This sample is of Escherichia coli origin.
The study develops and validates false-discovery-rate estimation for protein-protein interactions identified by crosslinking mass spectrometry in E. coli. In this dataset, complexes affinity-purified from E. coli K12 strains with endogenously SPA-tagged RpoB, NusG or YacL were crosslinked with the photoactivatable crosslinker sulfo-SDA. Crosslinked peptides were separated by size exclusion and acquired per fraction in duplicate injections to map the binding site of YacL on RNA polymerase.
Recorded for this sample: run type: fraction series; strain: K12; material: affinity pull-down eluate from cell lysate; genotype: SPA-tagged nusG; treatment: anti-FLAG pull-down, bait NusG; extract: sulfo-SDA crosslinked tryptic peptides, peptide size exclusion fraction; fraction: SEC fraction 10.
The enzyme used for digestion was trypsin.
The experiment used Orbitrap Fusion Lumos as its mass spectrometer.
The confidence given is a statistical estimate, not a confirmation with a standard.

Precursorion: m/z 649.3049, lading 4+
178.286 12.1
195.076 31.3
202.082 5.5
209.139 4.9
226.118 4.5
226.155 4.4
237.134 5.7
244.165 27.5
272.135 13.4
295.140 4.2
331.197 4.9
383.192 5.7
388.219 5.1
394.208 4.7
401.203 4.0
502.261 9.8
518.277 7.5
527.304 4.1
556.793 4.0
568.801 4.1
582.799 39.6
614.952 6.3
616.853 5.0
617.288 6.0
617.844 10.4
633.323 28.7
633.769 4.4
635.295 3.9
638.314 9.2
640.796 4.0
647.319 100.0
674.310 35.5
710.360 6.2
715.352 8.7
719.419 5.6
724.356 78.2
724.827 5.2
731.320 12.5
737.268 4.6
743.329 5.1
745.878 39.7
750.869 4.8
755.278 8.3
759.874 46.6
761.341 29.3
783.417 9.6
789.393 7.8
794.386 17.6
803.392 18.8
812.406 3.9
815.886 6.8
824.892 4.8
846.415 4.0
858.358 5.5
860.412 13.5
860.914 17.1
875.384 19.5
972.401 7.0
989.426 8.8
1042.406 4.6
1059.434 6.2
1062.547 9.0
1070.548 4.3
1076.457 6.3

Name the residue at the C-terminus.
K, lysine.

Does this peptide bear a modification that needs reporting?
Nope.

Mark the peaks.
244.165: y2 +PK, 331.197: y3 +S, 388.219: y4 +G, 502.261: y5 +N, 617.288: y6 +D, 674.310: y7 +G, 761.341: y8 +S, 875.384: y9 +N, 989.426: y10 +N, 1076.457: y11 +S, 272.135: b2 +RD, 527.304: b4 +VR, 518.277: b9^2, 582.799: b10^2 +E, 647.319: b11^2 +E, 724.356: b13^2 +PG, 759.874: b14^2 +A, 803.392: b15^2 +S, 860.412: b16^2 +N, 226.155: y2-18, 743.329: y8-18, 858.358: y9-17, 972.401: y10-17, 1059.434: y11-17, 638.314: b11-18^2, 715.352: b13-18^2, 750.869: b14-18^2, 794.386: b15-18^2, 202.082: internal SN, 226.118: internal PAG, 860.914: b16^2+i

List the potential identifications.
RDVRPPAGWEEPGASNNSGDNGSPK
Est. probability: 0.99

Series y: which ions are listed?
y2, y3, y4, y5, y6, y7, y8, y9, y10 and y11.

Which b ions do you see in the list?
b2, b4, b9, b10, b11, b13, b14, b15 and b16.